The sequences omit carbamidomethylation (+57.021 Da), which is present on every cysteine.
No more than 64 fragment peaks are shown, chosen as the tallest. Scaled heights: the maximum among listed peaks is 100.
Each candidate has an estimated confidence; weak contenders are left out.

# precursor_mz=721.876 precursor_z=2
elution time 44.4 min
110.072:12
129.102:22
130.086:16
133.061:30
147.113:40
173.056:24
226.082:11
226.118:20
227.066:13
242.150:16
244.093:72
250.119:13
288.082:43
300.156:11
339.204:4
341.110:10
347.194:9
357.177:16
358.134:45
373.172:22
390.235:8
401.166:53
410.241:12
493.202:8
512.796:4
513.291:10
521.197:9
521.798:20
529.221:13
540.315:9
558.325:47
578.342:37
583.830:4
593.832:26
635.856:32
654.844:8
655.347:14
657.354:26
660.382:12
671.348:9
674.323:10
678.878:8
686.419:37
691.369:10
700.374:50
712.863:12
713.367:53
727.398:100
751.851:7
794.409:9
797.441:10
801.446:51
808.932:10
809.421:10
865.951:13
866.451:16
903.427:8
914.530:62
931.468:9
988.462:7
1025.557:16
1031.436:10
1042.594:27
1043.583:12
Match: [Carbamyl]-EDLQLDKPASGVK
Probability correct: 99%
Modified residues: carbamylation on the N-terminus
Share of listed intensity explained: 49%
Cleavages seen: 9 of 12
Protein match: General transcription factor II-I (GTF2I, P78347)
Residues: 444-456
Taxon: Homo sapiens
Order not shown by the fragments: P8-A9, S10-V12
Identified fragments: 129.102: y1-H2O, 130.086: y1-NH3, 147.113: y1, 173.056: b1, 242.150: LQ internal, 288.082: b2, 357.177: DLQ internal, 373.172: a3, 390.235: y4, 401.166: b3, 512.796: y10-H2O 2+, 521.798: y10 2+, 529.221: b4, 540.315: y6-H2O, 558.325: y6, 578.342: y11 2+, 635.856: y12 2+, 686.419: y7, 713.367: precursor-NH3 2+, 801.446: y8, 914.530: y9, 1025.557: y10-NH3, 1042.594: y10

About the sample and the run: organism=Homo sapiens. Sample conditions: strain: U2OS; treatment: untreated; time: 0 h; extract: His10-SUMO-2 conjugate purification (denaturing). The protease used was trypsin. Fragmentation method: HCD.